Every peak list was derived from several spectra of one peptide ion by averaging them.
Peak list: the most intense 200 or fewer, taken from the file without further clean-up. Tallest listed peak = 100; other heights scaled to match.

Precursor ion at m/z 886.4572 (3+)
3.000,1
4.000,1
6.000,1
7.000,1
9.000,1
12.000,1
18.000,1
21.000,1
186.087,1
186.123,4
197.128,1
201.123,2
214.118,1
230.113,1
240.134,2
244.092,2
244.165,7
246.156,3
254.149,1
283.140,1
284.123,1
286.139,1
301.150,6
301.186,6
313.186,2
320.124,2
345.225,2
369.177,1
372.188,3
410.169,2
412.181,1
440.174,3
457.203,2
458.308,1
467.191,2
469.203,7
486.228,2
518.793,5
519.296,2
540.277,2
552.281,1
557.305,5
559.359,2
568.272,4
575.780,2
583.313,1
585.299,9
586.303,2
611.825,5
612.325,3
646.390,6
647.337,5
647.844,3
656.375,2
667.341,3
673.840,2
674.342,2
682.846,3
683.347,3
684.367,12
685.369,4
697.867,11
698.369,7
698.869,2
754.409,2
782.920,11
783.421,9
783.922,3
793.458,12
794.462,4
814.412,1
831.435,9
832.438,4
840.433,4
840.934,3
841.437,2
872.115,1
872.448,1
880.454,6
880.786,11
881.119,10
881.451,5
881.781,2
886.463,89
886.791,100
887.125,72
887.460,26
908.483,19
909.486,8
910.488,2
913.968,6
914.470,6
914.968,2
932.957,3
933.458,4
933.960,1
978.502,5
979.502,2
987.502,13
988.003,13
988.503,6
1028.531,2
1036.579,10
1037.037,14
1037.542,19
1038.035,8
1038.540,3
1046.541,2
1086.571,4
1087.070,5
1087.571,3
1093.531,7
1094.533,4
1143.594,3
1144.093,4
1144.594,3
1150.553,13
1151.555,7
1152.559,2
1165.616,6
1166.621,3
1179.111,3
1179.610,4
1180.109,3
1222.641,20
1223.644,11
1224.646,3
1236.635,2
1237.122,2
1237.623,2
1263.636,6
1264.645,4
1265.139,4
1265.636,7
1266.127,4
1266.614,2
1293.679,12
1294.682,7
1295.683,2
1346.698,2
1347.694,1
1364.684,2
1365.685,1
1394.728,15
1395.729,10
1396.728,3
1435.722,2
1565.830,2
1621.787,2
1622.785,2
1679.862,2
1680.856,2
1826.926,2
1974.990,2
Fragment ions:
- 186.087: internal AN
- 186.123: b2
- 214.118: internal NV
- 230.113: internal TAG
- 244.092: internal GN[Deamidated]A
- 246.156: y2
- 283.140: b3-H2O
- 284.123: b3-NH3
- 286.139: internal DGI
- 301.150: b3
- 313.186: internal NVV
- 320.124: internal FDG
- 345.225: y3
- 372.188: b4
- 410.169: internal FFD
- 458.308: y4
- 467.191: internal FFDG
- 469.203: b5-NH3
- 486.228: b5
- 518.793: y9^2
- 519.296: y9^2 M+1
- 557.305: a6
- 559.359: y5
- 568.272: b6-NH3
- 575.780: b11^2
- 583.313: y10^2
- 585.299: b6
- 586.303: b6 M+1
- 611.825: y11^2
- 612.325: y11^2 M+1
- 646.390: y6
- 647.337: y12^2
- 647.844: y12^2 M+1
- 656.375: a7
- 667.341: b7-NH3
- 673.840: b13-H2O^2
- 674.342: b13-H2O^2 M+1
- 682.846: b13^2
- 683.347: b13^2 M+1
- 684.367: b7
- 685.369: b7 M+1
- 697.867: y13^2
- 698.369: y13^2 M+1
- 698.869: y13^2 M+2
- 754.409: y14^2
- 782.920: y15^2
- 783.421: y15^2 M+1
- 783.922: y15^2 M+2
- 793.458: y7
- 794.462: y7 M+1
- 814.412: b8-NH3
- 831.435: b8
- 832.438: b8 M+1
- 840.433: y16^2
- 840.934: y16^2 M+1
- 841.437: y16^2 M+2
- 880.454: precursor-H2O^3
- 880.786: precursor-NH3^3
- 881.119: precursor-NH3^3 M+1
- 881.451: precursor-NH3^3 M+2
- 881.781: precursor-NH3^3 M+3
- 886.463: precursor^3
- 886.791: precursor^3 M+1
- 887.125: precursor^3 M+2
- 887.460: precursor^3 M+3
- 908.483: y8
- 909.486: y8 M+1
- 910.488: y8 M+2
- 913.968: y17^2
- 914.470: y17^2 M+1
- 914.968: y17^2 M+2
- 932.957: b18^2
- 933.458: b18^2 M+1
- 933.960: b18^2 M+2
- 978.502: b9
- 979.502: b9 M+1
- 987.502: y18^2
- 988.003: y18^2 M+1
- 988.503: y18^2 M+2
- 1028.531: y19-NH3^2
- 1036.579: y9
- 1037.037: y19^2
- 1037.542: y19^2 M+1
- 1038.035: y19^2 M+2
- 1038.540: y19^2 M+3
- 1086.571: y20^2
- 1087.070: y20^2 M+1
- 1087.571: y20^2 M+2
- 1093.531: b10
- 1094.533: b10 M+1
- 1143.594: y21^2
- 1144.093: y21^2 M+1
- 1144.594: y21^2 M+2
- 1150.553: b11
- 1151.555: b11 M+1
- 1152.559: b11 M+2
- 1165.616: y10
- 1166.621: y10 M+1
- 1179.111: y22^2
- 1179.610: y22^2 M+1
- 1180.109: y22^2 M+2
- 1222.641: y11
- 1223.644: y11 M+1
- 1224.646: y11 M+2
- 1263.636: b12
- 1264.645: b12 M+1
- 1293.679: y12
- 1294.682: y12 M+1
- 1295.683: y12 M+2
- 1364.684: b13
- 1365.685: b13 M+1
- 1394.728: y13
- 1395.729: y13 M+1
- 1396.728: y13 M+2
- 1435.722: b14
- 1621.787: b16
- 1622.785: b16 M+1
- 1679.862: y16
- 1680.856: y16 M+1
- 1826.926: y17
Proposed sequence: KGN[Deamidated]ANVVFFDGITAGEKDFSTLVAR, 0.98
Molecular formula: C119H185N31O38
Theoretical neutral mass: 2656.3497 Da
Cleavages seen: 22 of 24
From protein: Leu/Ile/Val-binding protein (livJ, P0AD96)
Protein positions: 187-211
Protein's organism: Escherichia coli
Order taken from the database: K1-G2, A24-R25

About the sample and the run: Sample: Escherichia coli. Tandem mass spectra were obtained by HCD.